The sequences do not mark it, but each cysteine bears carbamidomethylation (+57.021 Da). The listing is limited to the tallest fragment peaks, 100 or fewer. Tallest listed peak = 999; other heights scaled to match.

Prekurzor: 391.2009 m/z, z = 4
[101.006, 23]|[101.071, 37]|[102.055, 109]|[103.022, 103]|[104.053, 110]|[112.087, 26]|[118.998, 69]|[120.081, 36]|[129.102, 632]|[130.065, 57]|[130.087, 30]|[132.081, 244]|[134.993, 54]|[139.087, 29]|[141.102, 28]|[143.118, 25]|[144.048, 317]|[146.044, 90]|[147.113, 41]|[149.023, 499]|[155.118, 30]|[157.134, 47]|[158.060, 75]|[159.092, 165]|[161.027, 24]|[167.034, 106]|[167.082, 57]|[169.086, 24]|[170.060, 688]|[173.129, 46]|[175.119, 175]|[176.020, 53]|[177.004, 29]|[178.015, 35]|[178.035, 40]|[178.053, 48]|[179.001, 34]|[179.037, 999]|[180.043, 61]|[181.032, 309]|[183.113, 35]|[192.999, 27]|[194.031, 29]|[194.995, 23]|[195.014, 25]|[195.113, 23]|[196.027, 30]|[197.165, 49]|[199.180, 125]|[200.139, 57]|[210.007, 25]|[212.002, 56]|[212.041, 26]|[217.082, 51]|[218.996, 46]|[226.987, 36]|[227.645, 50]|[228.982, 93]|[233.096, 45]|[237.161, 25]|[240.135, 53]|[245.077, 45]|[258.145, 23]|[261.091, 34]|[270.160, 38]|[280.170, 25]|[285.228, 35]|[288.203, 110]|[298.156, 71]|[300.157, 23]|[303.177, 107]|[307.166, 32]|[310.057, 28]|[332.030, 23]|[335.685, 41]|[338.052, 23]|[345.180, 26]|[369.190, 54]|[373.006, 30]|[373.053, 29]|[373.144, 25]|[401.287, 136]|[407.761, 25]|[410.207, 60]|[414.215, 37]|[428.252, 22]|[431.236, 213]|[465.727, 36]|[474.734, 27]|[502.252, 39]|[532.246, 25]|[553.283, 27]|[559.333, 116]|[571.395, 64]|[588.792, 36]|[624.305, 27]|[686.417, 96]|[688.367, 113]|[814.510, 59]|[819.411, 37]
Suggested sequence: WKALDEMEKQQR [99%]
Elemental formula: C67H108N20O21S
Monoisotopic mass: 1560.7719 Da
Explained intensity: 19%
Backbone bonds with an ion: 10 of 11
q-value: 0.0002
Source protein: Paraspeckle component 1 (Pspc1, Q8R326)
Annotation: [(101.07, "Q immonium"), (102.06, "E immonium"), (104.05, "M immonium"), (112.09, "R-NH3 immonium"), (159.09, "W immonium"), (175.12, "y1+"), (280.17, "y4++"), (298.16, "b2-NH3+"), (303.18, "y2+"), (335.69, "y5-H2O++"), (369.19, "b3-NH3+"), (410.21, "y6++"), (414.22, "y3-NH3+"), (431.24, "y3+"), (465.73, "y7-H2O++"), (474.73, "y7++"), (532.25, "y8++"), (559.33, "y4+"), (588.79, "y9++"), (624.31, "y10++"), (688.37, "y5+"), (819.41, "y6+")]

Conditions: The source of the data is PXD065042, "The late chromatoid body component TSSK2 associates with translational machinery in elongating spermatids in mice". The material is from Mus musculus. The proteins underwent trypsin digestion. The spectra come from Q Exactive HF, and fragmentation was by HCD.